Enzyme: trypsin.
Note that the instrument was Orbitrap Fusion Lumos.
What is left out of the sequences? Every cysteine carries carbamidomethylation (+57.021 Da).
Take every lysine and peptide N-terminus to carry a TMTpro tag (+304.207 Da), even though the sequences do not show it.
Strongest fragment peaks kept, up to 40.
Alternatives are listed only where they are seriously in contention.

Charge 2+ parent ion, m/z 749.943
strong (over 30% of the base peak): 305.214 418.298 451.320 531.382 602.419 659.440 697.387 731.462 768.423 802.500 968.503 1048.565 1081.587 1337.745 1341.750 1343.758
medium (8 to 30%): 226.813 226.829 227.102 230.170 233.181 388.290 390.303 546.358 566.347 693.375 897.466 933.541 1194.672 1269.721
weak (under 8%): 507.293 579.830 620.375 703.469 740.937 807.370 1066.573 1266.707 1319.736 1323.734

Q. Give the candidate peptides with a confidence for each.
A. LIAEAMDK
Probability correct: 0.99

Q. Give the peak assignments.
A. 305.21: whole tag | 390.30: a1 | 418.30: b1 | 451.32: y1 | 531.38: b2 | 566.35: y2 | 602.42: b3 | 697.39: y3 | 703.47: a4 | 731.46: b4 | 740.94: parent-H2O²⁺ | 768.42: y4 | 802.50: b5 | 897.47: y5 | 933.54: b6 | 968.50: y6 | 1048.57: b7 | 1081.59: y7

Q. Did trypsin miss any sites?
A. Zero.

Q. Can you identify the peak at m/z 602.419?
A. m/z 602.419 represents b3, namely the first 3 residues (LIA), charge 1+.

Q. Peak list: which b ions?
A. b1, b2, b3, b4, b5, b6 and b7.